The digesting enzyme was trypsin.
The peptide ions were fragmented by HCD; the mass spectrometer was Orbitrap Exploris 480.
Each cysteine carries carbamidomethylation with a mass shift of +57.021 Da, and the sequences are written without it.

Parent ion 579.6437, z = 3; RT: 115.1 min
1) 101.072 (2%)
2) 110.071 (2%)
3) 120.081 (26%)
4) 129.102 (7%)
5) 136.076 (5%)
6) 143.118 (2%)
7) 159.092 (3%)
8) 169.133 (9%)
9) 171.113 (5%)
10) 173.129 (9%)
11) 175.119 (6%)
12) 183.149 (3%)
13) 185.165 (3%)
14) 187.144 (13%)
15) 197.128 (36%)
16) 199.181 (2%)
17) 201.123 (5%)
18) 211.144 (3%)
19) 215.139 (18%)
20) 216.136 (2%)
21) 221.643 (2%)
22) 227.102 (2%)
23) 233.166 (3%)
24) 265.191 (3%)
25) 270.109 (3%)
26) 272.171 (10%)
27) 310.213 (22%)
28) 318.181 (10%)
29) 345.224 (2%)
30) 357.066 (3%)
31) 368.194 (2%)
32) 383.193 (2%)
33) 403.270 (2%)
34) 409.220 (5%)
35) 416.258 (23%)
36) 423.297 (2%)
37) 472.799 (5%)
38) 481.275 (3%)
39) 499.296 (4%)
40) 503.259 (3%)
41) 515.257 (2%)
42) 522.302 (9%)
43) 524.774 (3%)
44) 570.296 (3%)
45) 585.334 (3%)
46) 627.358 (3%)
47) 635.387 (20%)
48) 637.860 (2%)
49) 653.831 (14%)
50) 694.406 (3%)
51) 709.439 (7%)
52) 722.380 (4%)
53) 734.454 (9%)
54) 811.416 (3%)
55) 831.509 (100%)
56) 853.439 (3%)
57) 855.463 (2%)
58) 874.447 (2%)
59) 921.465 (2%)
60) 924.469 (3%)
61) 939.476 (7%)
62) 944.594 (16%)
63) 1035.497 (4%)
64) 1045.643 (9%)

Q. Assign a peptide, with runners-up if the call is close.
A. LGFLPGDLAMHALEPR
Match probability: 99%

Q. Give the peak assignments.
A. 120.081 (immonium F), 653.831 (y12^2), 318.181 (b3), 272.171 (y2), 175.119 (y1), 171.113 (b2), 853.439 (y7), 924.469 (y8), 585.334 (b6), 143.118 (a2), 110.071 (immonium H)
Probably co-isolated: ITLPVILAYR [z=2] - 215.139 (b2), 409.220 (y3), 522.302 (y4), 635.387 (y5), 734.454 (y6), 831.509 (y7), 944.594 (y8), 1045.643 (y9)